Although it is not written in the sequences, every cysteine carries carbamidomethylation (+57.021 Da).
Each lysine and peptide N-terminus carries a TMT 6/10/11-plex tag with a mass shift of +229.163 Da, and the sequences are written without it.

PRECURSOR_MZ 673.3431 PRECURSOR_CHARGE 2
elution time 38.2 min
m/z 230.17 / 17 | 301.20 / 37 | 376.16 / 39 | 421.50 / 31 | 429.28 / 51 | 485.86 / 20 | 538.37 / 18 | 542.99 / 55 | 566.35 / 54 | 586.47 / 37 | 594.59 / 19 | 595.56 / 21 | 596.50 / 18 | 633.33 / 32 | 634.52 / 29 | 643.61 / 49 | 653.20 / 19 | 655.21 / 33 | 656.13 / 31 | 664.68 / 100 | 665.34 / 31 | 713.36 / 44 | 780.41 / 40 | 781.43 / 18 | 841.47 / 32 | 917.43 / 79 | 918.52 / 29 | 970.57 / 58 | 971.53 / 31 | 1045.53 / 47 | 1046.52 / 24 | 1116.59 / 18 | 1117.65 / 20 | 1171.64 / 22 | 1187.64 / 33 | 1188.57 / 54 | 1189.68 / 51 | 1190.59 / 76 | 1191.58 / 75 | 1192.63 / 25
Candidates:
- AQHFQENSR | 99%
Chemical formula: C54[13C]4H89N18[15N]O18 | Calculated mass: 1344.6738 Da | Bonds covered: 8 of 8 | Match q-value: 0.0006 | Order taken from the database: none
Peaks accounted for: 301.20 -> b1, 376.16 -> y3, 429.28 -> b2, 485.86 -> b6 2+, 538.37 -> a3, 542.99 -> b7 2+, 566.35 -> b3, 586.47 -> b8 2+, 633.33 -> y5, 664.68 -> precursor-H2O 2+, 713.36 -> b4, 780.41 -> y6, 781.43 -> y6 isotope, 841.47 -> b5, 917.43 -> y7, 918.52 -> y7 isotope, 970.57 -> b6, 971.53 -> b6 isotope, 1045.53 -> y8, 1046.52 -> y8 isotope, 1171.64 -> b8

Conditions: organism=Homo sapiens. Cleavage enzyme: trypsin. Setup: Orbitrap Fusion, CID. Low-resolution MS/MS; allow 0.5 m/z on fragment masses.